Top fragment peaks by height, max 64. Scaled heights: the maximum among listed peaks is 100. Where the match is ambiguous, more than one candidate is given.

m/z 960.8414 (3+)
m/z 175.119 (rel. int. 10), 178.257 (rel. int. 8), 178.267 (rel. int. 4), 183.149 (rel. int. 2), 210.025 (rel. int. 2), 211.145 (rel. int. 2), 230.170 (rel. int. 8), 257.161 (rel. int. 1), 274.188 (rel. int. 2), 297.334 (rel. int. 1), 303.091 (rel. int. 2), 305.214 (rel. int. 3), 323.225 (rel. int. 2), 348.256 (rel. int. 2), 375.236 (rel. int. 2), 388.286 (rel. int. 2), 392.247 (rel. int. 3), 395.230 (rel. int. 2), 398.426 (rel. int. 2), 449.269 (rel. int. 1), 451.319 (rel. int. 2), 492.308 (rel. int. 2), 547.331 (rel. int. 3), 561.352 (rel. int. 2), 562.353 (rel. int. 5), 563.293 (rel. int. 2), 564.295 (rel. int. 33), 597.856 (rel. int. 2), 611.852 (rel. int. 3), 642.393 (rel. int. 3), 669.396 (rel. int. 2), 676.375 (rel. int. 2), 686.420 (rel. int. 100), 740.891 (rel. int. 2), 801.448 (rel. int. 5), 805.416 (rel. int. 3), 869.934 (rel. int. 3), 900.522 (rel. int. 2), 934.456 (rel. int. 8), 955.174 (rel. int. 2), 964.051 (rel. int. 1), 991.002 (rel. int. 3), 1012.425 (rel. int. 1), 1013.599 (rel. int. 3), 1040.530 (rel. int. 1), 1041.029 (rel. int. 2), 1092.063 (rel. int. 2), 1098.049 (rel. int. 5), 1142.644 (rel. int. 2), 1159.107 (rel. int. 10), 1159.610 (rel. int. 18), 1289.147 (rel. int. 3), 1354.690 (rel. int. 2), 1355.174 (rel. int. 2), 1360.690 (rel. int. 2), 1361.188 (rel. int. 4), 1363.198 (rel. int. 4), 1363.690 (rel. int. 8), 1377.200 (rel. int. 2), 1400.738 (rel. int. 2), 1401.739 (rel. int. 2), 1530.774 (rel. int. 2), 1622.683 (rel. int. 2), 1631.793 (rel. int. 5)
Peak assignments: 175.119 y1 +R; 274.188 y2 +V; 375.236 y3 +T; 686.420 y6 +PLT; 801.448 y7 +D; 900.522 y8 +V; 1013.599 y9 +L; 1142.644 y10 +E; 1400.738 y12 +EE; 1159.107 y17++; 392.247 b1 +[+304.2071]-S; 449.269 b2 +G; 564.295 b3 +D; 547.331 b5++ +PK[+304.2071]; 611.852 b6++ +E; 676.375 b7++ +E; 740.891 b8++ +E; 805.416 b9++ +E; 869.934 b10++ +E; 934.456 b11++ +E; 991.002 b12++ +L; 1040.530 b13++ +V; 1098.049 b14++ +D; 257.161 y2-NH3; 669.396 y6-NH3; 955.174 precursor-NH3+++; 183.149 int(PL-CO); 211.145 int(PL); 562.353 int(K[+304.2071]E); 305.214 cleaved tag; 1041.029 b13++ 13C; 1159.610 y17++ 13C; 1401.739 y12 13C
Match: [+304.2071]-SGDPK[+304.2071]EEEEEELVDPLTTVR
Confidence in the match: 99%
Modified residues: a TMTpro tag on the N-terminus and a TMTpro tag on K5
Share of listed intensity explained: 75%
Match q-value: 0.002
Taxon: Mus musculus
Residues the ladder does not order: P4-K5, P15-T17

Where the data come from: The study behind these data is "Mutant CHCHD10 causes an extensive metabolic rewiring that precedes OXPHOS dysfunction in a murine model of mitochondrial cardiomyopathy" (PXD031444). The sample originates from Mus musculus. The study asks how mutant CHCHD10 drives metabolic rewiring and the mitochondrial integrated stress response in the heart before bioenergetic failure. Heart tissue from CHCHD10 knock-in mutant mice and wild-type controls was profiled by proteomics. Proteolysis: trypsin. Instrument used: Orbitrap Fusion Lumos. Fragmentation used: HCD.